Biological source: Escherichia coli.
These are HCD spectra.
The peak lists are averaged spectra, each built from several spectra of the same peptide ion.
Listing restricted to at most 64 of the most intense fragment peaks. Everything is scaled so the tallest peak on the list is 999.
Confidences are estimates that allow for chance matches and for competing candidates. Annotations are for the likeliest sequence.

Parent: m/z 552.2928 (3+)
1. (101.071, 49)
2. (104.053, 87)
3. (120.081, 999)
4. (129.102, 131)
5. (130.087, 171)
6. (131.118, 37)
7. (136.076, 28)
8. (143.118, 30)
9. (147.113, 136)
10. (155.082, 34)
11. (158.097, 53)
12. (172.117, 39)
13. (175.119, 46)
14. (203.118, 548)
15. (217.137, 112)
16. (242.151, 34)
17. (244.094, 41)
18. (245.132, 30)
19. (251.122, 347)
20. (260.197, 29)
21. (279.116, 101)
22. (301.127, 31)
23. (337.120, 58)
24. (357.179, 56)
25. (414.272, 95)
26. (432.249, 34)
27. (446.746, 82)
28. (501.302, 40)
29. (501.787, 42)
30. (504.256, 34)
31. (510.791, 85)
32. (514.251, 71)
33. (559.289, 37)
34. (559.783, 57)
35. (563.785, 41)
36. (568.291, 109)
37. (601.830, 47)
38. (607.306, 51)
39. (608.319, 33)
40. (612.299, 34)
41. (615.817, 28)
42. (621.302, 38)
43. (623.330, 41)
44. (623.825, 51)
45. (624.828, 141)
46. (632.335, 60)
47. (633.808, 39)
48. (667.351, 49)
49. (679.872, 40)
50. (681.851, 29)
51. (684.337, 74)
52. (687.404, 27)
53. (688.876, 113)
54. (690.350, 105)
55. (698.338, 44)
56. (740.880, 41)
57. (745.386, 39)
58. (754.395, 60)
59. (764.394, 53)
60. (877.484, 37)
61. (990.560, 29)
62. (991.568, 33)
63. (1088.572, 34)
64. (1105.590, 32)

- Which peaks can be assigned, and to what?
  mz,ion
147.113,y1
260.197,y2
414.272,y4
501.302,y5
632.335,y12 2+
688.876,y13 2+
754.395,y14 2+
279.116,b2
129.102,y1-H2O
130.087,y1-NH3
242.151,y5-H2O 2+
559.289,y11-H2O 2+
559.783,y11-NH3 2+
623.330,y12-H2O 2+
623.825,y12-NH3 2+
679.872,y13-H2O 2+
745.386,y14-H2O 2+
251.122,a2
155.082,int PG
217.137,int ML-CO
245.132,int ML
101.071,immonium Q
104.053,immonium M
120.081,immonium F

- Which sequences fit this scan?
  FMLQDLLGVVSPGLK, carrying a potassium ion in place of a proton (+37.956 Da) at an undetermined site, probability 99%

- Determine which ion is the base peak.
  m/z 120.081 is labelled immonium F, which refers to the immonium ion of phenylalanine.

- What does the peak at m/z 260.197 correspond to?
  That's y2 at m/z 260.197, in other words the last 2 residues (LK), charge 1+.

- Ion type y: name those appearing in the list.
  y1, y2, y4, y5, y12, y13 and y14.

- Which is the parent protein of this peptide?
  Peptide transporter CstA (cstA, P15078), residues 496 to 510.